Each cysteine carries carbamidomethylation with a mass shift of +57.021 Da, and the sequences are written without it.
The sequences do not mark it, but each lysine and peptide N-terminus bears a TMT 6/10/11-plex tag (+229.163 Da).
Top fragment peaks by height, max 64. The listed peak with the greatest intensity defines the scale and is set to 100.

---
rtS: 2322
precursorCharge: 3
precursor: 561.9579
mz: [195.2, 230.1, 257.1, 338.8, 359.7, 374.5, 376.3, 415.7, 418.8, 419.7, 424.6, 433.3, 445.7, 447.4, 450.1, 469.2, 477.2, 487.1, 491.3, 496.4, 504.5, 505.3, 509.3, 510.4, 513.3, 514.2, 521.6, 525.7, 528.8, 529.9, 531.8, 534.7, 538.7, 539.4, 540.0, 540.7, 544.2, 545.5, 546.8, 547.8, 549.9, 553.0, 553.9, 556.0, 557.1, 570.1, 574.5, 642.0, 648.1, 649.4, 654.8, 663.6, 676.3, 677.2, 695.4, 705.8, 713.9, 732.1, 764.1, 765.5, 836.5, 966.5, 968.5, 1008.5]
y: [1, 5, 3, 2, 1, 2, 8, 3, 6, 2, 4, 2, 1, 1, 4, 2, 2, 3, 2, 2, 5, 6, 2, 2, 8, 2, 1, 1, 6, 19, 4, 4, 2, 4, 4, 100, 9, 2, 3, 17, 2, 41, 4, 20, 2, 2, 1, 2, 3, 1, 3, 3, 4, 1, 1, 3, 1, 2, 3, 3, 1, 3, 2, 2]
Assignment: GDVM(ox)VTCYHK
Confidence: 90%
Other contenders: none
PTMs: oxidation on M4; Theoretical neutral mass: 1682.8526 Da; Intensity explained: 15%; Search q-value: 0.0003; Protein: Tensin-2 (TNS2, Q63HR2); Taxon: Homo sapiens; Measured neutral mass: 1682.852 Da; Stretches of unproven order: G1-V5
Interpreted peaks: 338.8 y3²⁺, 376.3 y1, 418.8 y4²⁺, 469.2 y5²⁺, 513.3 y2, 514.2 y2 iso1, 556.0 parent-H2O³⁺, 654.8 b9²⁺, 676.3 y3, 677.2 y3 iso1

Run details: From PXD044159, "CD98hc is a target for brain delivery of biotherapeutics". Derived from Homo sapiens. Cleavage enzyme: trypsin. Instrument and fragmentation method: Orbitrap Fusion, CID. Fragment tolerance: 0.5 m/z.